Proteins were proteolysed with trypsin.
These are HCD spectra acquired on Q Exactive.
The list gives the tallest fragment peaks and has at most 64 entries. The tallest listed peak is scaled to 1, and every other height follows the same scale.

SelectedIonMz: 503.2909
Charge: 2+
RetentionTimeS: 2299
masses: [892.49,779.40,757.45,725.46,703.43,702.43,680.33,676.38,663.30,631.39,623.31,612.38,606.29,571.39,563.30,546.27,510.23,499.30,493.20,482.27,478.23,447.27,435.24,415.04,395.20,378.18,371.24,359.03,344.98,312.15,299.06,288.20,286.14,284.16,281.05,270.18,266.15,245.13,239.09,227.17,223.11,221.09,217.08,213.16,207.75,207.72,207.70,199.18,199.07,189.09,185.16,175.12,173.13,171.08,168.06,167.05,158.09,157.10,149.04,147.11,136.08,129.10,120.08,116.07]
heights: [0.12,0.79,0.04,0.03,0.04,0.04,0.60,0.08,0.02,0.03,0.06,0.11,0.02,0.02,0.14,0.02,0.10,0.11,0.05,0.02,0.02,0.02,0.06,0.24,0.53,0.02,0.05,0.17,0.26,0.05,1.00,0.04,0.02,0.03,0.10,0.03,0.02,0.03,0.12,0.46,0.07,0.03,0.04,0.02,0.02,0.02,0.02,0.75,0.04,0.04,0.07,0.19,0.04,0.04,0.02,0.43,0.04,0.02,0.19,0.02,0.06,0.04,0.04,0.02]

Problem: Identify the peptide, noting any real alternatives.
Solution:
1. ILVGLDGYR, 99%

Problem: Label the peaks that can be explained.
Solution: VG-CO internal at 129.10, Y immonium at 136.08, VG internal at 157.10, y1-NH3 at 158.09, y1 at 175.12, LV-CO internal at 185.16, a2 at 199.18, LV internal at 213.16, b2 at 227.17, LVG internal at 270.18, GLD internal at 286.14, y3-NH3 at 378.18, y3 at 395.20, y4-NH3 at 493.20, y4 at 510.23, y5-NH3 at 606.29, y5 at 623.31, y6-NH3 at 663.30, y6 at 680.33, y7 at 779.40, y8 at 892.49

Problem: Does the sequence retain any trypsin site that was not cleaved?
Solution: No.